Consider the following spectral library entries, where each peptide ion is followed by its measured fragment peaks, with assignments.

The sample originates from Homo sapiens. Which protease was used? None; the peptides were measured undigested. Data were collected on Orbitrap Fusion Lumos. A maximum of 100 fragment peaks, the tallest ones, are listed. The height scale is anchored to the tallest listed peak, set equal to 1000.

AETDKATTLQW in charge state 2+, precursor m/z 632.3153
986.418;1000
249.159;410
136.076;217
188.070;193
871.392;174
1227.577;167
931.471;158 "b9"
1059.528;148 "b10"
205.097;137 "y1"
742.351;106
316.128;99 "y2-NH3"
1099.500;95
859.454;91
315.144;90 "y2-H2O"
818.387;89 "b8"
913.461;77 "b9-H2O"
1063.543;77 "y9"
800.375;76 "b8-H2O"
201.086;71 "b2"
277.154;70
173.092;68 "a2"
1041.521;67 "b10-H2O"
333.155;62 "y2"
717.341;44 "b7"
731.399;43
392.181;38
159.091;36 "imm(W)"
616.290;34 "b6"
338.181;32
1046.504;30 "y9-NH3"
969.405;30
467.223;29
129.102;27
1048.509;26
242.149;26
1023.509;25
805.345;24
101.071;21 "imm(Q)"
713.381;19
854.386;18
245.076;18
1024.497;18
515.318;18
846.428;17
215.139;17
182.080;17
895.448;17
823.357;15
903.476;15 "a9"
545.256;15 "b5"
841.440;15
962.492;15 "y8"
977.465;15
270.123;14
701.224;14
1202.618;14
187.144;14
987.543;14
400.690;14 "b8-H2O^2"
1216.029;14
1110.314;14
517.260;14 "a5"
1132.527;13
155.082;13
130.065;13
120.080;13
1177.293;12
948.495;12
1110.503;12
842.419;12
774.690;12
643.378;12
703.292;12
457.737;11
929.432;11
622.773;11
598.282;11 "b6-H2O"
432.246;11
390.935;11
726.331;11
555.154;11
618.313;10
878.575;10
302.133;10 "b3"
514.779;10
714.302;10
509.232;10
Match confidence: very high

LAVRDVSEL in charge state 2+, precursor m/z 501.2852
870.466;1000 "b8"
370.208;500
342.213;464
741.425;408 "b7"
271.176;407
299.171;365
257.124;357
817.440;319 "y7"
186.087;307
842.471;274 "a8"
723.414;268 "b7-H2O"
888.477;245 "y8"
132.102;235 "y1"
654.392;198 "b6"
185.128;197 "b2"
626.398;192 "a6"
325.186;181
243.133;178 "y2-H2O"
555.324;130 "b5"
157.133;124 "a2"
852.453;96 "b8-H2O"
713.430;87 "a7"
217.082;77 "int(SE)"
254.149;76
316.222;74
757.384;74
686.346;67
203.139;64
718.370;61 "y6"
799.430;60 "y7-H2O"
197.128;60
483.293;57
102.055;52 "imm(E)"
229.129;49
297.191;48
141.066;43
739.370;42
455.297;36
628.338;36
668.333;36
438.271;32
610.329;30
824.465;27
189.087;27 "int(SE-CO)"
212.103;27
440.297;24 "b4"
352.198;23
362.211;23 "b7-H2O^2"
136.076;22
199.071;22 "int(SE-H2O)"
539.293;22
367.232;19
711.421;19
120.081;18
278.165;17 "b5^2"
242.150;15
256.165;15
816.458;14
840.457;14
658.353;14
557.304;13
541.310;13
211.144;12
412.255;11
697.434;11
470.271;11 "int(VRDV)"
357.218;10
Match confidence: very high

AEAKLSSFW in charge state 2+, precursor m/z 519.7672
188.070;1000
205.097;680 "y1"
838.444;646 "y7"
834.434;424 "b8"
173.092;240 "a2"
201.087;218 "b2"
159.091;207 "imm(W)"
120.081;196 "imm(F)"
634.358;177
687.366;168 "b7"
352.164;156 "y2"
816.423;149 "b8-H2O"
806.438;129 "a8"
563.318;115
767.407;109 "y6"
669.355;97 "b7-H2O"
513.302;74 "b5"
412.219;71
600.333;66 "b6"
129.102;66
721.350;65
967.487;63 "y8"
823.434;58
155.081;57
606.360;53
469.276;51
200.139;51 "int(AK)"
495.291;51 "b5-H2O"
271.143;48
798.413;48
799.403;45
217.082;44
660.369;43
820.429;42 "y7-H2O"
651.348;39
417.212;38
435.221;36 "int(LSSF)"
788.427;36
299.061;36
545.305;36
381.212;32
487.285;30
272.124;29 "b3"
949.476;28 "y8-H2O"
582.321;27 "b6-H2O"
189.087;27
426.135;27
616.351;26
146.060;26
794.438;26
599.279;25
263.138;25
862.294;24
182.081;24
771.403;24
763.394;24
400.218;22 "b4"
166.086;22
204.138;22
187.086;21 "y1-H2O"
686.311;21
745.386;21
494.297;20
207.113;20 "int(SF-CO)"
245.076;20
547.286;18
639.315;18 "y5"
535.323;18
448.148;18
407.227;17
789.414;17
242.186;17 "int(KL)"
235.107;16 "int(SF)"
773.378;16
599.320;16
747.403;15
399.202;15
781.390;14
611.352;14
102.055;14 "imm(E)"
502.265;14
400.254;14 "int(AKLS)"
598.327;13
668.304;13
672.832;13
253.118;13
130.065;13
680.397;13
539.280;13
428.140;12
791.394;12
615.346;12
591.313;12
726.380;12
304.128;12
231.149;12
703.337;11
530.261;11
647.173;11
702.382;11
Match confidence: very high

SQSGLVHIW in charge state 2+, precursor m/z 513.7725
811.444;1000 "y7"
607.355;517
216.097;489 "b2"
494.271;309
455.239;233 "y3"
724.413;218 "y6"
188.070;206
181.060;189
205.097;164 "y1"
922.477;160 "y8-NH3"
554.307;120 "y4"
105.066;114
520.323;108
1008.508;106
821.421;105
199.071;98 "b2-NH3"
793.433;96 "y7-H2O"
962.469;88
579.360;84
991.496;81
720.373;79
251.149;78 "int(HI)"
921.491;77 "y8-H2O"
318.180;69 "y2"
466.276;66
306.144;66
692.326;64
303.129;60 "b3"
822.436;60
350.218;58 "int(LVH)"
407.239;51 "int(GLVH)"
268.092;46
709.361;44 "b7"
110.071;44 "imm(H)"
667.392;40 "y5"
803.409;39
973.485;39
159.091;37 "imm(W)"
504.254;35
605.307;35
804.424;34
572.302;32 "b6"
120.081;32
188.102;32 "a2"
903.481;31
719.371;31
198.087;30 "b2-H2O"
691.350;29 "b7-H2O"
492.329;28
589.344;28
237.134;27 "int(VH)"
718.390;26
476.261;22
346.178;22 "b7-H2O^2"
258.144;22 "int(SGL)"
249.123;20
223.155;20 "int(HI-CO)"
164.034;20
939.501;20 "y8"
286.103;19 "b3-NH3"
820.419;19
471.254;18
171.077;15
777.424;14
355.184;14 "b7^2"
129.102;14
342.140;13 "b4-H2O"
904.465;12
337.665;12
277.118;12
702.366;11
357.212;11 "int(SGLV)"
802.410;11
285.119;10 "b3-H2O"
Match confidence: very high

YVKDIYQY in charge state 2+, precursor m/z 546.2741
136.076;1000 "imm(Y)"
1090.438;766
782.407;565 "b6"
235.144;521 "a2"
754.414;503 "a6"
829.408;502 "y6"
182.081;489 "y1"
619.344;471 "b5"
1091.602;378
927.371;377
292.129;367
129.102;343
910.465;314 "b7"
648.334;297
293.113;285 "y2-NH3"
812.381;277 "y6-NH3"
520.276;263 "int(KDIY)"
506.260;176 "b4"
1072.427;176
165.055;170
591.353;145 "a5"
231.097;136
263.139;133 "b2"
762.380;129
800.469;127
709.390;127
799.436;120
1073.595;120
876.430;106
647.348;106
631.307;106
357.212;103 "int(KDI)"
201.123;97
882.470;96 "a7"
928.474;94 "y7"
247.107;90
833.413;86
909.363;76
977.473;76
456.175;72 "y3-NH3"
310.140;70 "y2"
392.181;67 "int(DIY)"
747.404;67
187.144;64
259.092;63
502.265;59
120.081;59
375.133;59
617.291;56
489.262;55
669.322;55
215.139;53
203.103;52
797.386;52
369.195;52
616.345;52
701.429;52
869.396;51
893.440;51 "b7-NH3"
241.082;51
487.249;50
420.223;48
464.691;47
433.226;47
702.384;47
734.427;46
730.377;45
832.377;42
302.134;42
229.118;40
181.097;40
814.503;39
217.081;38
101.071;38 "imm(Q)"
205.097;38
536.798;37
1355.720;36
492.282;36
695.352;35
875.426;34
682.318;33
743.366;33
629.333;33
200.139;32
173.092;32
581.266;31
339.201;30
630.327;30
213.086;30
912.449;30
811.396;30 "y6-H2O"
201.087;29
436.738;29
355.159;29
132.102;28
407.192;28
881.134;27
279.116;27
110.071;26
484.276;26
Match confidence: very high

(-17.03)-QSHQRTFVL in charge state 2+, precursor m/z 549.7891
868.398;1000 "b7"
1098.566;760 "precursor"
967.473;578 "b8"
840.409;499 "a7"
939.479;270 "a8"
721.337;213 "b6"
850.393;119 "b7-H2O"
763.445;115 "y6"
900.505;79 "y7"
635.386;72 "y5"
1081.546;72
336.129;55 "b3"
231.170;55 "y2"
824.374;54
703.326;52 "b6-H2O"
985.478;50
822.394;44
620.290;40 "b5"
833.364;39
231.097;37
521.282;34
797.430;34
120.081;34 "imm(F)"
796.382;32
634.365;32
464.187;31 "b4"
693.346;30 "a6"
182.081;29
132.102;29 "y1"
369.140;27
129.102;27
540.783;23 "precursor-H2O^2"
203.102;22
950.448;21 "b8-NH3"
712.381;21
308.135;20 "a3"
815.350;20
932.432;18
302.134;18 "b5-NH3^2"
851.377;17 "b7-NH3"
599.295;17
949.442;17
746.418;15 "y6-NH3"
922.442;15
136.076;14
166.086;14
353.156;13 "int(SHQ)"
769.407;13
110.071;12 "imm(H)"
632.352;11
241.082;11
229.118;10
Match confidence: very high